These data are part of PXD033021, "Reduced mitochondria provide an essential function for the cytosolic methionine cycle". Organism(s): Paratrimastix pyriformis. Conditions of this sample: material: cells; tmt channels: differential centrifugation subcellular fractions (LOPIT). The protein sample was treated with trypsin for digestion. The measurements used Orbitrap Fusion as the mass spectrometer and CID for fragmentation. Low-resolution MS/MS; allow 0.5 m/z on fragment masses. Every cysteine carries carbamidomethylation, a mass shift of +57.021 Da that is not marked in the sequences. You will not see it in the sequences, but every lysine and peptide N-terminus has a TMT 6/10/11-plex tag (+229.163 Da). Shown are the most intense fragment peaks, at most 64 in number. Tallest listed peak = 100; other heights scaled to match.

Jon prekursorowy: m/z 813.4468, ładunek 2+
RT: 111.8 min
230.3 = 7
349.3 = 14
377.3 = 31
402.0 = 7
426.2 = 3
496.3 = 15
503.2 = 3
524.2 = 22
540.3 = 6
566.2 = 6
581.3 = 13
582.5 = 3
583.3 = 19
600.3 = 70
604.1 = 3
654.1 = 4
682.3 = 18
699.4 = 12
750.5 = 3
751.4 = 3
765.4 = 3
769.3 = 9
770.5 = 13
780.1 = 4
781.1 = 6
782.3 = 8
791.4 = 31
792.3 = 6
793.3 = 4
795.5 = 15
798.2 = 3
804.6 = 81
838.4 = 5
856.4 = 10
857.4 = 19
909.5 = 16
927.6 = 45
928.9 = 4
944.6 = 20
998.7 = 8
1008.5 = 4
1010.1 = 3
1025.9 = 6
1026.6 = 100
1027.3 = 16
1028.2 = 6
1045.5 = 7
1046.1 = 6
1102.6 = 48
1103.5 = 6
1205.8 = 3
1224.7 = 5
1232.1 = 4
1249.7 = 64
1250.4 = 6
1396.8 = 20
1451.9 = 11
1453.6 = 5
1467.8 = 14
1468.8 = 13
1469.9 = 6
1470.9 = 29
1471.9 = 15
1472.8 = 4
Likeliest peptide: FFGTSSAVPTLNR
P(correct): 99%
Runners-up: none close
PTMs: only the fixed ones
Molecular formula: C71[13C]4H117N18[15N]O21
Calculated monoisotopic mass: 1624.8776 Da
Error: +0.9 ppm
Matched intensity: 70%
Bonds covered: 11 of 12
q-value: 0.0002
Protein: B12 binding domain protein (PAPYR_6477, A0ABQ8UFC7)
Species: Paratrimastix pyriformis
Order not fixed by the main ion series: L11-N12
Assignments:
- b8, 1026.6
- precursor-H2O(2+), 804.6
- y5, 600.3
- y12, 1249.7
- y11, 1102.6
- b7, 927.6
- b1, 377.3
- b2, 524.2
- y9, 944.6
- y5-NH3, 583.3
- y8, 857.4
- b4, 682.3
- b7-H2O, 909.5
- a2, 496.3
- a1, 349.3
- b3, 581.3
- y7, 770.5
- y6, 699.4
- b12, 1451.9
- b6, 856.4
- b5, 769.3
- y10, 1045.5
- y11 M+1, 1103.5
- b6-H2O, 838.4
- b10, 1224.7
- b8-H2O, 1008.5
- b5-H2O, 751.4
- y4, 503.2